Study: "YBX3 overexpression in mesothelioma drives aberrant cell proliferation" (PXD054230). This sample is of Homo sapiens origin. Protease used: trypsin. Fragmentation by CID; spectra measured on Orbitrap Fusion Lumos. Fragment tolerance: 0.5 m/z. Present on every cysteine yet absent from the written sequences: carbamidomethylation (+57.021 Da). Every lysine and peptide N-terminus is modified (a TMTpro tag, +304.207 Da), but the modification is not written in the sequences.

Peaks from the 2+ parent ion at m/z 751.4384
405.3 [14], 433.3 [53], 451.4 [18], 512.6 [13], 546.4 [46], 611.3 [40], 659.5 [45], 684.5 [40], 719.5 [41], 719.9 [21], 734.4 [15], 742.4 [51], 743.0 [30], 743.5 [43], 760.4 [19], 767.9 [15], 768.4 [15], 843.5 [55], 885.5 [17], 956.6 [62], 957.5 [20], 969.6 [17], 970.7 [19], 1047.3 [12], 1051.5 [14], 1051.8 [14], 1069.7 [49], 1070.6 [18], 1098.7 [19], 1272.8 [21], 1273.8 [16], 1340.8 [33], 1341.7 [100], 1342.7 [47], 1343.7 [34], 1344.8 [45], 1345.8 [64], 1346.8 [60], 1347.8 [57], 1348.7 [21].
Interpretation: QILTMCK, secure
Molecular formula: C53[13C]14H118N12[15N]4O17S2
Theoretical neutral mass: 1500.8653 Da
Backbone bonds with an ion: 6 of 6
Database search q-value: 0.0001
Source protein: Ankycorbin (RAI14, Q9P0K7)
Identified fragments:
405.3 [14] a1, 433.3 [53] b1, 451.4 [18] y1, 512.6 [13] ?, 546.4 [46] b2, 611.3 [40] y2, 659.5 [45] b3, 684.5 [40] ?, 719.5 [41] ?, 719.9 [21] ?, 734.4 [15] ?, 742.4 [51] ?, 743.0 [30] ?, 743.5 [43] ?, 760.4 [19] b4, 767.9 [15] ?, 768.4 [15] ?, 843.5 [55] y4, 885.5 [17] ?, 956.6 [62] y5, 957.5 [20] y5 isotope, 969.6 [17] ?, 970.7 [19] ?, 1047.3 [12] ?, 1051.5 [14] b6, 1051.8 [14] ?, 1069.7 [49] y6, 1070.6 [18] y6 isotope, 1098.7 [19] ?, 1272.8 [21] ?, 1273.8 [16] ?, 1340.8 [33] ?, 1341.7 [100] ?, 1342.7 [47] ?, 1343.7 [34] ?, 1344.8 [45] ?, 1345.8 [64] ?, 1346.8 [60] ?, 1347.8 [57] ?, 1348.7 [21] ?.